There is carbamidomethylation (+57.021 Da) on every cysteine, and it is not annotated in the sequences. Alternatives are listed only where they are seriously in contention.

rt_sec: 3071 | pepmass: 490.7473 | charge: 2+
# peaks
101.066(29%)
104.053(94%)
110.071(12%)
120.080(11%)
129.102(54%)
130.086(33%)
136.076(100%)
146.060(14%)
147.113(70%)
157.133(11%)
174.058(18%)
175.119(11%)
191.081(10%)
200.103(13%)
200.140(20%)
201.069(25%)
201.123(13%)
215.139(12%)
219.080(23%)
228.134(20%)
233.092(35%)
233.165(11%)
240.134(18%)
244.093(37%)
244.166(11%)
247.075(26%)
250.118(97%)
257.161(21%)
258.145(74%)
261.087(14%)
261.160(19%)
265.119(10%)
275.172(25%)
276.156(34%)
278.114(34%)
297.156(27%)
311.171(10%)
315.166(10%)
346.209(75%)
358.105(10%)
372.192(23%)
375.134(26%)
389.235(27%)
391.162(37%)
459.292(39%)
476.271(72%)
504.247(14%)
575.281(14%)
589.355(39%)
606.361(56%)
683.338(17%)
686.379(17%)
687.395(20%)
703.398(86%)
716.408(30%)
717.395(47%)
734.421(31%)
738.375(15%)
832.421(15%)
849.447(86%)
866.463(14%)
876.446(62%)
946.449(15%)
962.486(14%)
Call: MDQFLAQK
Estimated confidence: 0.99
Mods: none
Elemental formula: C43H69N11O13S
Calculated monoisotopic mass: 979.4797 Da
Error: +0.4 ppm
Bonds covered: 7 of 7
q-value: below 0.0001
Neutral mass: 979.480 Da
Ions assigned: 104.053: imm(M) | 849.447: y7 | 346.209: y3 | 258.145: y2-NH3 | 147.113: y1 | 606.361: y5 | 129.102: y1-H2O | 717.395: y6-NH3 | 459.292: y4 | 391.162: DQF internal | 130.086: y1-NH3 | 734.421: y6 | 375.134: b3 | 247.075: b2 | 275.172: y2 | 219.080: a2 | 257.161: y2-H2O | 832.421: y7-NH3 | 504.247: DQFL internal | 120.080: imm(F) | 358.105: b3-NH3

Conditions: Digestion protease: trypsin. Measured on Orbitrap Fusion Lumos.